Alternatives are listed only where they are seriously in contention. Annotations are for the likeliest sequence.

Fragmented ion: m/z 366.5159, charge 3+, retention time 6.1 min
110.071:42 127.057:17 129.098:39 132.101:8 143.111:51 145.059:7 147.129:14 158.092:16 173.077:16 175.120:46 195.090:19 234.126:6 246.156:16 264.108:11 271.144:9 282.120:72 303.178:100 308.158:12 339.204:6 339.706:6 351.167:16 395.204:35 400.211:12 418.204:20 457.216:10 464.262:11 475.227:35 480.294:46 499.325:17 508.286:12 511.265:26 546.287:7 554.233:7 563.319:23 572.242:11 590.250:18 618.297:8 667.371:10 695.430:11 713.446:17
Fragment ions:
175.120,y1+
246.156,y2+
303.178,y3+
418.204,y4+
475.227,y5+
590.250,y6+
145.059,b2+
282.120,b3+
395.204,b4+
508.286,b5+
158.092,y1-NH3+
457.216,y5-H2O+
572.242,y6-H2O+
264.108,b3-H2O+
480.294,a5+
110.071,imm. H
Candidates:
#1 SGHLLDGDGAR - secure
Modified residues: none; Elemental formula: C44H72N16O17; Calculated monoisotopic mass: 1096.5261 Da; Mass error: -0.2 ppm

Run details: Protein digestion was performed with trypsin.